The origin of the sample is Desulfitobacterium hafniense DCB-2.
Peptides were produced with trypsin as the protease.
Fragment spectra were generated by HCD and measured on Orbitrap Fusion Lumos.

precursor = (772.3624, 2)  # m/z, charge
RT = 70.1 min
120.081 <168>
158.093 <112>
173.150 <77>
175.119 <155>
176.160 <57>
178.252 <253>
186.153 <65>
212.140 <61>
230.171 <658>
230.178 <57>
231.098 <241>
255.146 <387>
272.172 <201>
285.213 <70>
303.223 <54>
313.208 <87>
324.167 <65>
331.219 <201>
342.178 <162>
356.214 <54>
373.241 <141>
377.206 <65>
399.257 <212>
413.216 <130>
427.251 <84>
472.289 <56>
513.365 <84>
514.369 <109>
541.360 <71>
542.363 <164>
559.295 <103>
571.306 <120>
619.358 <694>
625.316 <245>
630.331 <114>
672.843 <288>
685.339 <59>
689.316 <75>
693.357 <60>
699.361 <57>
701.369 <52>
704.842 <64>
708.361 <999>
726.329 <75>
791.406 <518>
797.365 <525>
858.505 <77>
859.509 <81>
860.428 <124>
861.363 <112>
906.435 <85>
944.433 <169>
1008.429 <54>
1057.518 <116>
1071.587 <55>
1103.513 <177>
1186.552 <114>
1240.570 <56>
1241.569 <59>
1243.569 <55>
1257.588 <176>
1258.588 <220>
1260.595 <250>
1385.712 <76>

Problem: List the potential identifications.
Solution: [TMT6plex]-M[Oxidation]NM[Oxidation]DGDFLSPR (very high, 99%)

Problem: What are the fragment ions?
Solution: 120.081 = imm. F, 158.093 = y1-NH3, 175.119 = y1, 230.171 = intact tag, 255.146 = y2-NH3, 272.172 = y2, 342.178 = y3-NH3, 377.206 = b1, 427.251 = b2-CH4SO, 472.289 = y4, 619.358 = y5, 689.316 = b4-CH4SO, 791.406 = y7, 861.363 = b6-CH4SO, 906.435 = y8, 1008.429 = b7-CH4SO, 1103.513 = y10-CH4SO